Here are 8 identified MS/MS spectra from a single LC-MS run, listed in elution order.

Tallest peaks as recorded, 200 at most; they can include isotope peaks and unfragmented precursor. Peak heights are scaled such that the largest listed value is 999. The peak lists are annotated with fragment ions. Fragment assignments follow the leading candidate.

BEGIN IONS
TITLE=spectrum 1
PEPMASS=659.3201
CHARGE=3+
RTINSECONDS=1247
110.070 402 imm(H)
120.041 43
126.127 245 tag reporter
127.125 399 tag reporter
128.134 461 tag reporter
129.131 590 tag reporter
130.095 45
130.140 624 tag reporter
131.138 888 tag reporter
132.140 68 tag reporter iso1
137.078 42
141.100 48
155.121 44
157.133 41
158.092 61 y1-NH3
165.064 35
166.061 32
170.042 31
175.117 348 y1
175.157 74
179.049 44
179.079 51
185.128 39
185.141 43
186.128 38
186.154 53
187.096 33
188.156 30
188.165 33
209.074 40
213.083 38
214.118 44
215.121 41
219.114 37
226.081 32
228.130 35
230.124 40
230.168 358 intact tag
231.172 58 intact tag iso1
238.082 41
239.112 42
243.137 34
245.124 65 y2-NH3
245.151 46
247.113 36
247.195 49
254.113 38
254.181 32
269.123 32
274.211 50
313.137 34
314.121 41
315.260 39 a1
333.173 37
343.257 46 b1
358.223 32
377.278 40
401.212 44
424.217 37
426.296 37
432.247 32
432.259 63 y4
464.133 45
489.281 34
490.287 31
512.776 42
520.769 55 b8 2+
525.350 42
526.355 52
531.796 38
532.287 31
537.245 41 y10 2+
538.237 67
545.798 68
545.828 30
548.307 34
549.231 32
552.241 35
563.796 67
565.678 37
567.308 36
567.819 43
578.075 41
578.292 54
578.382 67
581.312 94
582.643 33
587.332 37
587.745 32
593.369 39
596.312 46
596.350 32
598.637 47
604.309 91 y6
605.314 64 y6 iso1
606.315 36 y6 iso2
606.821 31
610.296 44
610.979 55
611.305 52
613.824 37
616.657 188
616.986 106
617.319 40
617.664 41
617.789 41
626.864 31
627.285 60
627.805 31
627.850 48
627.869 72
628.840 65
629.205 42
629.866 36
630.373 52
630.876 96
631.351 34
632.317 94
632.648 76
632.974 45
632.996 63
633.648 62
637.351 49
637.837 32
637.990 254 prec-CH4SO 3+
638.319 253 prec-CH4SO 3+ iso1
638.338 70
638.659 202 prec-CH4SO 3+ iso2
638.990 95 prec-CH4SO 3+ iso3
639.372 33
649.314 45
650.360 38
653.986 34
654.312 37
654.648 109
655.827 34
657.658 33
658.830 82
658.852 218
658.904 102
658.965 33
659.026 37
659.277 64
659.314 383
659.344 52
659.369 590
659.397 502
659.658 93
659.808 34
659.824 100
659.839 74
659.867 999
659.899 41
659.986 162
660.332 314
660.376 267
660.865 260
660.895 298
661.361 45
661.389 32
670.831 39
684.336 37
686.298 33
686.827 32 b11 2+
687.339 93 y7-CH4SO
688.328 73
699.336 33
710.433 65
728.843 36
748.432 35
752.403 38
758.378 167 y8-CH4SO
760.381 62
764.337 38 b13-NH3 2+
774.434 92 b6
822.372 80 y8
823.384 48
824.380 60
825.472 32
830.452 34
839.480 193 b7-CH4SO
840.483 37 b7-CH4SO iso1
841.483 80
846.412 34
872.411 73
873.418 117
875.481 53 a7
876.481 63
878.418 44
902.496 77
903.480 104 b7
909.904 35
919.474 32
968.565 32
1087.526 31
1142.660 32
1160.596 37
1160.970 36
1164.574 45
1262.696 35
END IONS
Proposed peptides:
  [TMT6plex]-IM[Oxidation]VAGGEHNAM[Oxidation]GDGISR (very strong)
Residues whose order the peaks leave open: M2-G6, A10-M11, G12-D13, G14-S16

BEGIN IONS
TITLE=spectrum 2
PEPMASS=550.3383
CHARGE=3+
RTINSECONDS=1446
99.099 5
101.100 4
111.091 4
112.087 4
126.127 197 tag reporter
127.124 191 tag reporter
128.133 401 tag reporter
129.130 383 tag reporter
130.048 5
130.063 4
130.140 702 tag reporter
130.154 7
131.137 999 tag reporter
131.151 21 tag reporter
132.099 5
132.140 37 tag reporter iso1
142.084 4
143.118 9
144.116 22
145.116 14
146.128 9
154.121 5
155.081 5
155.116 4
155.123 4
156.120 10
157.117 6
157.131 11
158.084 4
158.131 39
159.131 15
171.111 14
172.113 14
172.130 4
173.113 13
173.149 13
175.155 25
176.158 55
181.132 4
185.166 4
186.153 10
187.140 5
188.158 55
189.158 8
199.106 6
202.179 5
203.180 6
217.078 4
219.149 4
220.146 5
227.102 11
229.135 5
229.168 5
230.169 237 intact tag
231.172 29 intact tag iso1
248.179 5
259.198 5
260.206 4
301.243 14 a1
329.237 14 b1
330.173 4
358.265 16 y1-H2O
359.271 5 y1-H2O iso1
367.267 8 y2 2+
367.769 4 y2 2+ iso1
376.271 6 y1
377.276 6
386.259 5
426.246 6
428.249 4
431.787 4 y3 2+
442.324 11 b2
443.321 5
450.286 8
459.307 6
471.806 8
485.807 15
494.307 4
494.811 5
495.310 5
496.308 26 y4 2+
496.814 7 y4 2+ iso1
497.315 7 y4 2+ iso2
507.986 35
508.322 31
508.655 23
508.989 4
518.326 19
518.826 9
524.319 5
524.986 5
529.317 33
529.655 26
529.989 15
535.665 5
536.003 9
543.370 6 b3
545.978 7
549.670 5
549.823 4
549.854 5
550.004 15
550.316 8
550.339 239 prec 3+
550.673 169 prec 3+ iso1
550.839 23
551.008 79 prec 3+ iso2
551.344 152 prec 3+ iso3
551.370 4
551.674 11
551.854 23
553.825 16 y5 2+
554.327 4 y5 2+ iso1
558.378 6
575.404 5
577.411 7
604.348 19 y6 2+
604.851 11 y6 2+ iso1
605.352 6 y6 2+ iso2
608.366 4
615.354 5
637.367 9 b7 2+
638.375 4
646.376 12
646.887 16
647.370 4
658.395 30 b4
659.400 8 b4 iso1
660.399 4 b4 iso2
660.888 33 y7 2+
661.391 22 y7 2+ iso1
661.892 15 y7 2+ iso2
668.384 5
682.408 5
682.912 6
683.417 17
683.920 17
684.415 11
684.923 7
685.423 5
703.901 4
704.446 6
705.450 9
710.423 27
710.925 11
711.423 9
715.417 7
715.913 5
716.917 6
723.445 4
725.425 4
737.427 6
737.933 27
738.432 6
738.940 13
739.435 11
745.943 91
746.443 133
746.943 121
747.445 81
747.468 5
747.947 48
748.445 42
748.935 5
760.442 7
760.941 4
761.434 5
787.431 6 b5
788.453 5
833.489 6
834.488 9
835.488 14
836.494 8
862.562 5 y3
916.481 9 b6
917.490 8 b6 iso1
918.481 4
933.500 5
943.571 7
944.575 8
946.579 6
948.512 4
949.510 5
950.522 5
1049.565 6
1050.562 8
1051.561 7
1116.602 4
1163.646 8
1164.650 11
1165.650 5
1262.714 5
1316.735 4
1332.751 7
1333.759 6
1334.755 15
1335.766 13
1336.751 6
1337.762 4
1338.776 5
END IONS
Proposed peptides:
  [TMT6plex]-VITDEEK[TMT6plex]K[TMT6plex] (strong)
Residues whose order the peaks leave open: none

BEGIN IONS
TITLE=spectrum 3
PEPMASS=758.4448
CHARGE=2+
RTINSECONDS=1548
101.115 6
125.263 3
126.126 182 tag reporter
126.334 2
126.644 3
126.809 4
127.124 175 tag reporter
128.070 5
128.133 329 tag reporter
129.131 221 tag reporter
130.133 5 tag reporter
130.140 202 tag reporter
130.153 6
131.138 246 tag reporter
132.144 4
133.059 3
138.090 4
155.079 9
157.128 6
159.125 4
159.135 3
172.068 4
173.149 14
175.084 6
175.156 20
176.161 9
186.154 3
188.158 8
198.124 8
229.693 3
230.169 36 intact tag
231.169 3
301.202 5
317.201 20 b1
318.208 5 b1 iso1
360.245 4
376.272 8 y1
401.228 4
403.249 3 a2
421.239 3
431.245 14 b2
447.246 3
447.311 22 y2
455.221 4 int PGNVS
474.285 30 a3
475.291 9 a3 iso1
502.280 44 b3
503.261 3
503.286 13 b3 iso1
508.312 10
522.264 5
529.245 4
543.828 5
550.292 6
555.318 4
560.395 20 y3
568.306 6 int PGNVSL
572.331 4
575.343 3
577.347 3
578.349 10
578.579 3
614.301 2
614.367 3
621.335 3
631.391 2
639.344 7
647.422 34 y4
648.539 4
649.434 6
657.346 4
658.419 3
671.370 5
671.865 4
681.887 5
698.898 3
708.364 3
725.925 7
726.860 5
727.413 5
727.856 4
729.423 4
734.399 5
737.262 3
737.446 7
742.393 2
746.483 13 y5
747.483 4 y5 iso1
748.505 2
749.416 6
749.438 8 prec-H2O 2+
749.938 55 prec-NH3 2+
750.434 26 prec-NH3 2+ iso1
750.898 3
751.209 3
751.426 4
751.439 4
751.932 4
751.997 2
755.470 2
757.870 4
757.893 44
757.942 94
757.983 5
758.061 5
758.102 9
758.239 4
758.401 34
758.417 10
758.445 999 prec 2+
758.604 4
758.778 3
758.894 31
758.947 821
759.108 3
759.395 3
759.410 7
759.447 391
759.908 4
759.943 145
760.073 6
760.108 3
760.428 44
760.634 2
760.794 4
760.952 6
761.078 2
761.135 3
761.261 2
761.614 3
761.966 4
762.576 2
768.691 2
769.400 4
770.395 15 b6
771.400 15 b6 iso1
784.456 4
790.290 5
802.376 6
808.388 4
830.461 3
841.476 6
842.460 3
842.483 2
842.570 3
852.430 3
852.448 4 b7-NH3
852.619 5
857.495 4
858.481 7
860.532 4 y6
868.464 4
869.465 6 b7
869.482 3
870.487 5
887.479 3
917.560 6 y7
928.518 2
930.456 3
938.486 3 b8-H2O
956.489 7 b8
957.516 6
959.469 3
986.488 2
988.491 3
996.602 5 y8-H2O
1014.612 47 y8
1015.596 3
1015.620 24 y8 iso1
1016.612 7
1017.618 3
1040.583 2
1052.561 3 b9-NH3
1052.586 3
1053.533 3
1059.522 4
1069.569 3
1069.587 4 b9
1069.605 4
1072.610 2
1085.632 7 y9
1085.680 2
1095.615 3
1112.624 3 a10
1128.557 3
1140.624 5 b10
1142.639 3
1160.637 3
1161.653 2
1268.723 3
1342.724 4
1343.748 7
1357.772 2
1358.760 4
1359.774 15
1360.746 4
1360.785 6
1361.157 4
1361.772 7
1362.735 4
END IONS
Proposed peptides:
  [TMT6plex]-SNAPGNVSLAK[TMT6plex] (very strong)
Residues whose order the peaks leave open: none

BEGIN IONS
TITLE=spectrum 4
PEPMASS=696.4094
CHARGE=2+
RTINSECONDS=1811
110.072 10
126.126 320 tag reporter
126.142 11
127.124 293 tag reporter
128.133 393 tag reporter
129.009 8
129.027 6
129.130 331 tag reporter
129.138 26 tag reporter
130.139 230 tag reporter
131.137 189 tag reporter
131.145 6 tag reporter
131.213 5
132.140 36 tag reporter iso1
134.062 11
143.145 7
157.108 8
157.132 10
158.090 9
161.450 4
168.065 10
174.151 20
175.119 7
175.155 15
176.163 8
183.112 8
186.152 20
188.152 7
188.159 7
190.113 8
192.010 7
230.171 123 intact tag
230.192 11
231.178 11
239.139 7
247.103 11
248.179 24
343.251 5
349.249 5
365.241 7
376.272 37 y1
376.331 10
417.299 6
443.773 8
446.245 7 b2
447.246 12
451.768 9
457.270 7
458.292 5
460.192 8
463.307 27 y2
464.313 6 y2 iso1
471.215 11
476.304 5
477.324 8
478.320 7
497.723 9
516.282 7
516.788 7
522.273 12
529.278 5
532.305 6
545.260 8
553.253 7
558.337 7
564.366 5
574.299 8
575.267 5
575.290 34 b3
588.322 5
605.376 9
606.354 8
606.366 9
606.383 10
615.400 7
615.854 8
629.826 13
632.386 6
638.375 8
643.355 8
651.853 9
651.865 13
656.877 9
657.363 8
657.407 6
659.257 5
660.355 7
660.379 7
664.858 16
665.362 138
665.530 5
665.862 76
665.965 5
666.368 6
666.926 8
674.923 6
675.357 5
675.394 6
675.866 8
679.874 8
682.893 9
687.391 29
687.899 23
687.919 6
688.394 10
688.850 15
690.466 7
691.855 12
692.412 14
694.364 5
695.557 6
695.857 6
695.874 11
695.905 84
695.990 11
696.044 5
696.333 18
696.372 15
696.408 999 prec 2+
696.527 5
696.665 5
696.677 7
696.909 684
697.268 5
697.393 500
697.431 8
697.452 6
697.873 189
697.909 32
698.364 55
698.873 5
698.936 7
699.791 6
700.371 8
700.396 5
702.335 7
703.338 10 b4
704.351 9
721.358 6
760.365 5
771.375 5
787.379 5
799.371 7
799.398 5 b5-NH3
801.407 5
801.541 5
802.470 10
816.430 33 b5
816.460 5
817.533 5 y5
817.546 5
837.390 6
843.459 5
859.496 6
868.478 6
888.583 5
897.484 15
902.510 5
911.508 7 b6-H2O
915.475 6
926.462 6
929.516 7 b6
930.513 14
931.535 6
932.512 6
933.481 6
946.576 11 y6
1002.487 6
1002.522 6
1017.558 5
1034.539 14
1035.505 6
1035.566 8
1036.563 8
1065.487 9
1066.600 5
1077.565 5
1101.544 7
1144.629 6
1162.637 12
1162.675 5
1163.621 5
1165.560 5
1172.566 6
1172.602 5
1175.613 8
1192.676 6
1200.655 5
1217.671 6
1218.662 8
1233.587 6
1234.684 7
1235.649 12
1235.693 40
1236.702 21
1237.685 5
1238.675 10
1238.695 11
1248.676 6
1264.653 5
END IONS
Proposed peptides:
  [TMT6plex]-DTEQLISK[TMT6plex] (strong)
Residues whose order the peaks leave open: D1-T2

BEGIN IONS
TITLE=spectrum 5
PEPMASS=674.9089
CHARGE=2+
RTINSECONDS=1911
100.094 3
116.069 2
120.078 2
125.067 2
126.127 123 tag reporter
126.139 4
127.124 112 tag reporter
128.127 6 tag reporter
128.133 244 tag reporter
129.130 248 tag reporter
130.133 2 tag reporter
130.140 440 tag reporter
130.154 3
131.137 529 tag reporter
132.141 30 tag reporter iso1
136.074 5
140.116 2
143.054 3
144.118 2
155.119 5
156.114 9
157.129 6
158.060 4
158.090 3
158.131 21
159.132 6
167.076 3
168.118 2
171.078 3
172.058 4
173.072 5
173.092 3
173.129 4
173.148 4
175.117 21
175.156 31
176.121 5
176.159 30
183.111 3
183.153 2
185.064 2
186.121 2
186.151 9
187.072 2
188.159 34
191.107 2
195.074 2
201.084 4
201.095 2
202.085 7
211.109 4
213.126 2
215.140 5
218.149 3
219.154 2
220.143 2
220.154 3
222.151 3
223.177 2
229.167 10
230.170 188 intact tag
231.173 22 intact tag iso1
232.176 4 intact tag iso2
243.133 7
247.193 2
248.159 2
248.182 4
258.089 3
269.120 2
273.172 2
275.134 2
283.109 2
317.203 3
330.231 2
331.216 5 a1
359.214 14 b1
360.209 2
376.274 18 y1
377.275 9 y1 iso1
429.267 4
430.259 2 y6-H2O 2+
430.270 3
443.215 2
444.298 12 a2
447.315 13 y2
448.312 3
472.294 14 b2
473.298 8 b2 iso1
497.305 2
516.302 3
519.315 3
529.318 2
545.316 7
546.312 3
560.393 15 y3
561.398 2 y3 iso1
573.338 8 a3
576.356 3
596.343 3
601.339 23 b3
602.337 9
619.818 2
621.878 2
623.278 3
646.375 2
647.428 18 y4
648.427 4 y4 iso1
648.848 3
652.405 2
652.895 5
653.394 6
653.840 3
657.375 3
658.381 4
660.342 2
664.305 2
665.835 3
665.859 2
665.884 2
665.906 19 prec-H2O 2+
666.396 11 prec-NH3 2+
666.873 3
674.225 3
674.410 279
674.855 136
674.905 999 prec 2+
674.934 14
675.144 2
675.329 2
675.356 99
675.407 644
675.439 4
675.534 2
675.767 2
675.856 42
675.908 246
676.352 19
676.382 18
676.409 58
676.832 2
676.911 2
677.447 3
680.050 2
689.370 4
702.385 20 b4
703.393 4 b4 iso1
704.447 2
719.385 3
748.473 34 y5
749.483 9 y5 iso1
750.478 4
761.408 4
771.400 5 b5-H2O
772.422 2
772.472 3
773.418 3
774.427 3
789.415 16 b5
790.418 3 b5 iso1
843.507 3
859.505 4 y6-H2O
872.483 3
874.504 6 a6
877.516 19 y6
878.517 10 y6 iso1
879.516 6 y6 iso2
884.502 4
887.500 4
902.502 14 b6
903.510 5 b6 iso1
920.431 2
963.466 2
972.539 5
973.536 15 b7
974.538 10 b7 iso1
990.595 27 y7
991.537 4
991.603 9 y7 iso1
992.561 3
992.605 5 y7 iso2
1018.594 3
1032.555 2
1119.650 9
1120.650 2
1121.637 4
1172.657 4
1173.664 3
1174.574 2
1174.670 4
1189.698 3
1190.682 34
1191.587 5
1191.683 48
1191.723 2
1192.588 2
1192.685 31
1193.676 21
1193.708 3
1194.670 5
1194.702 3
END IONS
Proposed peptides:
  [TMT6plex]-ELETSLAK[TMT6plex] (very strong)
Residues whose order the peaks leave open: none

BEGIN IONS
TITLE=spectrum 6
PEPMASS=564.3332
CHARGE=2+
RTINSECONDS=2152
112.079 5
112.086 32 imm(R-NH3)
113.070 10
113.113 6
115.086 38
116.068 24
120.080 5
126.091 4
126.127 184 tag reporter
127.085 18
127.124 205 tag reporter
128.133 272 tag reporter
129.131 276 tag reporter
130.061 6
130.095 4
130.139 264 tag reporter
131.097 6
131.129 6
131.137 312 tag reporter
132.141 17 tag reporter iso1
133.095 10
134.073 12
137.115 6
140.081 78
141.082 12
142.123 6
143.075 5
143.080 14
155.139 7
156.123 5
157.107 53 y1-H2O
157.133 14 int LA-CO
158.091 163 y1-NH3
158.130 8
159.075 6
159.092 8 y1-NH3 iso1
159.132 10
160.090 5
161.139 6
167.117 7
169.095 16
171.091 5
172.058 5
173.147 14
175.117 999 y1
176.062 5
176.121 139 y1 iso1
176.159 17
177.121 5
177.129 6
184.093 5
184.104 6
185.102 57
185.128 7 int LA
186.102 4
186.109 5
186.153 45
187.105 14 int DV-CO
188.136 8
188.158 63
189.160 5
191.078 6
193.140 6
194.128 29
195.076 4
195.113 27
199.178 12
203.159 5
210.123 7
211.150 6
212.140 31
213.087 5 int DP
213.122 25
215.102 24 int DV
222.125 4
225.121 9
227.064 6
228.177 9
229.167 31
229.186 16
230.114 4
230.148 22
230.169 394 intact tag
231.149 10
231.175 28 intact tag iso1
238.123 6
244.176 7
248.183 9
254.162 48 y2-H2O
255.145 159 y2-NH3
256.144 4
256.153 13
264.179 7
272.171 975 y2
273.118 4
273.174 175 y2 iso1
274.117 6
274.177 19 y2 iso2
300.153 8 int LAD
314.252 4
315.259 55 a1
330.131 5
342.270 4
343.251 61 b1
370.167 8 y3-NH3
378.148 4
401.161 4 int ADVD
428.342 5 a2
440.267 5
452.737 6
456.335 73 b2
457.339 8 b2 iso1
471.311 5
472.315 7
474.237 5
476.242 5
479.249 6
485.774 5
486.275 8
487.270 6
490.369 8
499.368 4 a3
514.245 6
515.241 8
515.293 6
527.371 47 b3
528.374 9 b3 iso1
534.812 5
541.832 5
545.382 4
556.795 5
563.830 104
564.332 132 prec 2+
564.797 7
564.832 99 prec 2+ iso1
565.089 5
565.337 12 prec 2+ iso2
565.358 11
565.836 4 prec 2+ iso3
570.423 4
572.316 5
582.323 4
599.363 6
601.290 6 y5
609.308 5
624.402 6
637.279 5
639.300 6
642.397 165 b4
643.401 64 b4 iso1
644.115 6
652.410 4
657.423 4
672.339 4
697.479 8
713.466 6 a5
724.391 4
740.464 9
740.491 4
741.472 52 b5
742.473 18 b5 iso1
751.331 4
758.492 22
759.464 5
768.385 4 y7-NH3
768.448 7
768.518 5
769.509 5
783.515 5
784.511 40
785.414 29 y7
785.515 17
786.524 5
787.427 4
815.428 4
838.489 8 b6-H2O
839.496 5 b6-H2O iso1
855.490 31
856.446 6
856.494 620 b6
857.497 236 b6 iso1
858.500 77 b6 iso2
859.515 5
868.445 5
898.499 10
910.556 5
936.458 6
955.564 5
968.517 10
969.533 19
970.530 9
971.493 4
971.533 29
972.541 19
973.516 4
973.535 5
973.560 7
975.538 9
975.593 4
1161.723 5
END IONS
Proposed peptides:
  [TMT6plex]-ILADVDPR (very strong)
Residues whose order the peaks leave open: none

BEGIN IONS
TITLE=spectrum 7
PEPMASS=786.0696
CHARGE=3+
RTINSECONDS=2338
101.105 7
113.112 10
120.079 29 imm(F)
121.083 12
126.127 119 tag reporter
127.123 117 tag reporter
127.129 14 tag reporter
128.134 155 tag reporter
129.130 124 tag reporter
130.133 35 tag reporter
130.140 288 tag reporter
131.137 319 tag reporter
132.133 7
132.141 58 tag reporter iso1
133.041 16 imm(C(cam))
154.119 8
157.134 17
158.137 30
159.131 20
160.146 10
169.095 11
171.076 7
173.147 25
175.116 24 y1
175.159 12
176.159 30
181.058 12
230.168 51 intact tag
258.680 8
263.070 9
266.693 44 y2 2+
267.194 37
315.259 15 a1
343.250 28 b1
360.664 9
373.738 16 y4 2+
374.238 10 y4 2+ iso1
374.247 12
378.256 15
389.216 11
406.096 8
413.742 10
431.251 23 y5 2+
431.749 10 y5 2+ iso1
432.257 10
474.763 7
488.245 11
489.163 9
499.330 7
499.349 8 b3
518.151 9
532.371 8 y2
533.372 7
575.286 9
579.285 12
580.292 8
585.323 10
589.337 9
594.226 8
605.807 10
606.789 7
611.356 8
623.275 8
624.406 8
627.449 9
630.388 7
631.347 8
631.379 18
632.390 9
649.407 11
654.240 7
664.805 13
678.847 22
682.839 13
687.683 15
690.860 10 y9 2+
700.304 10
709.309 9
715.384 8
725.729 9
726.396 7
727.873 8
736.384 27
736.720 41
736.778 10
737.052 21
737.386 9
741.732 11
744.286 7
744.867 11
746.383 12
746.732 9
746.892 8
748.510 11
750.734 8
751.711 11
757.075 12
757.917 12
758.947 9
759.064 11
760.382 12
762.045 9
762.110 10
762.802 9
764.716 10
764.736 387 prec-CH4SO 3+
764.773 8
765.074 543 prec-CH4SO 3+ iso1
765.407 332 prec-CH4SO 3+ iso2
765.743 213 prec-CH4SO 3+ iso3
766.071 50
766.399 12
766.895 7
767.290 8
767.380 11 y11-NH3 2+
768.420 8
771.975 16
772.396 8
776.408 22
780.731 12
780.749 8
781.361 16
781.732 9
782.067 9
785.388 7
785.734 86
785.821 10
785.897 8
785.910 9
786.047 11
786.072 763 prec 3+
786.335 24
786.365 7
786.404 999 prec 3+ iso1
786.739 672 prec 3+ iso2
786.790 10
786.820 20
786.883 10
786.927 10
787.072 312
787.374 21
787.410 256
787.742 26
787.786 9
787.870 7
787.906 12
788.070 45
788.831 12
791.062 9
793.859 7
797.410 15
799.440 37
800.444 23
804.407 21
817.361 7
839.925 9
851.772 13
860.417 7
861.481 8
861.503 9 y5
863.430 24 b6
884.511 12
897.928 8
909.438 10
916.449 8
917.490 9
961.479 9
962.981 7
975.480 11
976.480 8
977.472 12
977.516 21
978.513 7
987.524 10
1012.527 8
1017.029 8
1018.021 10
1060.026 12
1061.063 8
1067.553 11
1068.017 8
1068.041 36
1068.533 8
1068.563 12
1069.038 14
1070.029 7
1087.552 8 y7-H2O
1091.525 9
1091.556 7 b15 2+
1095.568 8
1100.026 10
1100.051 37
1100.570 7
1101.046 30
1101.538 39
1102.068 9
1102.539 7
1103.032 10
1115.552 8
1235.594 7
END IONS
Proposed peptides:
  [TMT6plex]-IGVC[Carbamidomethyl]M[Oxidation]GIFQEDDVDK[TMT6plex]R (strong)
Residues whose order the peaks leave open: G2-V3, C4-G6, F8-D11, V13-D14

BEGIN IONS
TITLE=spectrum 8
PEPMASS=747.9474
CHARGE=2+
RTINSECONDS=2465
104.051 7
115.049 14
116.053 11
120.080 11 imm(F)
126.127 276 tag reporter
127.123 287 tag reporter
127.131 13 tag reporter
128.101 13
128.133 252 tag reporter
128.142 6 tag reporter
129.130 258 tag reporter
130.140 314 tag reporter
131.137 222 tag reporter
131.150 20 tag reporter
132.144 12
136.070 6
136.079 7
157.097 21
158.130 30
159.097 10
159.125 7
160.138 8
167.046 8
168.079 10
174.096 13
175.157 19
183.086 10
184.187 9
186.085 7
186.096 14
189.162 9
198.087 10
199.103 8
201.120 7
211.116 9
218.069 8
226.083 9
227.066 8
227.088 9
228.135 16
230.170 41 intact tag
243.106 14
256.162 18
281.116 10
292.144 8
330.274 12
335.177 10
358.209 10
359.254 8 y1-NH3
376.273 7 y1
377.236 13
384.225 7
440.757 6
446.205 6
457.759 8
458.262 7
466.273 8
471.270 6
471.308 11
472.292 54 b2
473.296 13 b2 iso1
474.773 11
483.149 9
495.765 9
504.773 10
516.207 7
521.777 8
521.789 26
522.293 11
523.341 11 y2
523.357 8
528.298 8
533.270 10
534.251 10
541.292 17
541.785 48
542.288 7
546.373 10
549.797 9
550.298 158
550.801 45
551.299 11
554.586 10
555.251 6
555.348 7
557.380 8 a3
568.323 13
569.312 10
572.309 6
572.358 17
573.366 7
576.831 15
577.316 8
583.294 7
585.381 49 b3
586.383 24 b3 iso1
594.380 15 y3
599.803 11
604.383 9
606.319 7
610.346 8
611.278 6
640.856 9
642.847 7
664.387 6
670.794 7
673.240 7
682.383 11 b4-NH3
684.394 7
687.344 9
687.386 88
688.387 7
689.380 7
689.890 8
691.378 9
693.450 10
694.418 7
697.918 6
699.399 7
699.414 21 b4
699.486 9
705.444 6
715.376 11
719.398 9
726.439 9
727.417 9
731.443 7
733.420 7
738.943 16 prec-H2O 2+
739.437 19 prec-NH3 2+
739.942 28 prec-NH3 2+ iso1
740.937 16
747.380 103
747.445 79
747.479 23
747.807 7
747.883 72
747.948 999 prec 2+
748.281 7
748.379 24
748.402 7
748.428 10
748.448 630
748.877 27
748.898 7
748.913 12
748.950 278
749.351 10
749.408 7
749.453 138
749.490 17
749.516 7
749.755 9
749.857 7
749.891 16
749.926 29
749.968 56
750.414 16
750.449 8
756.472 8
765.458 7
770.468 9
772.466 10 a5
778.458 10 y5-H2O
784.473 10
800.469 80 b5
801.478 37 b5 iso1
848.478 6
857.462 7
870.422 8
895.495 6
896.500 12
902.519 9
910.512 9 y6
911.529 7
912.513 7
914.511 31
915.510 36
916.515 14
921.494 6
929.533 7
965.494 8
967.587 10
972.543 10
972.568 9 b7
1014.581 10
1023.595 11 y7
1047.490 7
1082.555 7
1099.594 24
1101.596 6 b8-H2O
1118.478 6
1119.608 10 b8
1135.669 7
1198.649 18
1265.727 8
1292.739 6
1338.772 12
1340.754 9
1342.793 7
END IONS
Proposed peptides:
  [TMT6plex]-ELINTTAFK[TMT6plex] (very strong)
Residues whose order the peaks leave open: E1-L2

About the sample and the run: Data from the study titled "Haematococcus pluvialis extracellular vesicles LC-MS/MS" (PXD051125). EVs isolated from culture medium; proteins extracted with an exosome protein kit, reduced with DTT, alkylated with iodoacetamide, trypsin digested, C18 desalted, TMT labelled, HPLC fractionated, LC-MS/MS, MaxQuant. The digest was prepared with trypsin.